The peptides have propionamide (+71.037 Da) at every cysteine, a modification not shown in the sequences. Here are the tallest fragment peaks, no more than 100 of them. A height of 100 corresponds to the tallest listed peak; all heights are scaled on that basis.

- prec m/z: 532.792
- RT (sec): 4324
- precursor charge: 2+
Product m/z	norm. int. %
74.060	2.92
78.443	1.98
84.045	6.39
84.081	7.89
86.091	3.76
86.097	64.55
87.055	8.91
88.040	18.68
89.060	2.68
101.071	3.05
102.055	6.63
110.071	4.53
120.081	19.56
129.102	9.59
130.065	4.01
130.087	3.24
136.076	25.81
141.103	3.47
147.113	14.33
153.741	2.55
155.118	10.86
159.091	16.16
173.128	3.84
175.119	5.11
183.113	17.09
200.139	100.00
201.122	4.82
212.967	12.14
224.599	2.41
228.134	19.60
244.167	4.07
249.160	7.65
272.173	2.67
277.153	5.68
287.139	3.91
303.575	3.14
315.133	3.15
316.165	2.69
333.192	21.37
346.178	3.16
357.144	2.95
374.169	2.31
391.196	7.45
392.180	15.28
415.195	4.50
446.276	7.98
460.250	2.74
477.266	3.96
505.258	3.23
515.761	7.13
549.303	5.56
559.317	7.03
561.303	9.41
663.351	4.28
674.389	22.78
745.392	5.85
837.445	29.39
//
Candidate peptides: {"NLYLDLWK": 0.99}
PTMs: none; Monoisotopic mass: 1063.5702 Da; Matched intensity: 70%; Protein match: All-trans-retinol 13,14-reductase (RETSAT, E1BDK9); Measured neutral mass: 1063.569 Da; Order not fixed by the main ion series: N1-L2
Ions assigned: immonium K-NH3 (84.081); immonium L/I (86.097); a1 (87.055); immonium D (88.040); y1-H2O (129.102); y1-NH3 (130.087); immonium Y (136.076); y1 (147.113); immonium W (159.091); a2 (200.139); b2 (228.134); internal LY-CO (249.160); internal LY (277.153); y2-NH3 (316.165); y2 (333.192); b3-NH3 (374.169); b3 (391.196); internal YLD (392.180); internal DLW (415.195); y3 (446.276); y4 (561.303); y5 (674.389); y6 (837.445)

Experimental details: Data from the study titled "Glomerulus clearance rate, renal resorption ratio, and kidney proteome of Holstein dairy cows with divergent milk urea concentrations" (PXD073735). Origin (species): Bos taurus. Sample details: strain: German Holstein; material: kidney cortex and medulla; medium: total mixed ration, 15% crude protein. For digestion, trypsin was used. The data come from Q Exactive HF.